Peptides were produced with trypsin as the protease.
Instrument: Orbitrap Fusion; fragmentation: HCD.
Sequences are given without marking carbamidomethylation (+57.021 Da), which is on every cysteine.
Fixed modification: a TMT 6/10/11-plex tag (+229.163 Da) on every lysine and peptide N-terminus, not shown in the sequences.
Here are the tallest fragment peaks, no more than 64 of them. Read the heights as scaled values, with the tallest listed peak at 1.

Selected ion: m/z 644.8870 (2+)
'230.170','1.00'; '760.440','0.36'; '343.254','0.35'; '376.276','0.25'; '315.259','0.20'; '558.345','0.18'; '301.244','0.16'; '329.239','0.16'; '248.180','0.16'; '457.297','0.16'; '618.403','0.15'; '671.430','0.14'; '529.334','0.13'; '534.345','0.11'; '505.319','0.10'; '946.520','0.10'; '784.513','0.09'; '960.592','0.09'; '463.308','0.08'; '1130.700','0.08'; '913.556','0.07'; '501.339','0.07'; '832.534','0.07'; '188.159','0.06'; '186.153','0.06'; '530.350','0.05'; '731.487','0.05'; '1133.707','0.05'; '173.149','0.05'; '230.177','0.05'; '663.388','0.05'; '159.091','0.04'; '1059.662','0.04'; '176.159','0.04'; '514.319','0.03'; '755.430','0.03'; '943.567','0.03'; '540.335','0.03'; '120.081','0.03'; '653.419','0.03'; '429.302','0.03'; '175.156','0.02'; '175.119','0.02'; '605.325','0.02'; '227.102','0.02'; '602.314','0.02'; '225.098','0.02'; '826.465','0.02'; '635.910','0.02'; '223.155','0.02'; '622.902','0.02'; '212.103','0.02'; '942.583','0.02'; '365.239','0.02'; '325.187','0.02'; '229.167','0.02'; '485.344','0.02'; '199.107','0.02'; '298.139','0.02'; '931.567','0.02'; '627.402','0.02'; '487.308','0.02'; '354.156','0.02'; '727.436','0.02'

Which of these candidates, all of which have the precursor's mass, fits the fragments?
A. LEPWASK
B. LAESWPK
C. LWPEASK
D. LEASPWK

C, which is LWPEASK.

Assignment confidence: 99%
Peak identities: 159.091 (imm(W)); 230.170 (tag ion); 298.139 (internal-PEA); 315.259 (a1); 343.254 (b1); 376.276 (y1); 463.308 (y2); 501.339 (a2); 529.334 (b2); 534.345 (y3); 663.388 (y4); 727.436 (a4); 755.430 (b4); 760.440 (y5); 826.465 (b5); 946.520 (y6)
Another precursor seems to contribute: VQTILEK [z=2] - 457.297 (b2); 505.319 (y2); 558.345 (b3); 618.403 (y3); 671.430 (b4); 731.487 (y4); 784.513 (b5); 832.534 (y5); 913.556 (b6); 960.592 (y6)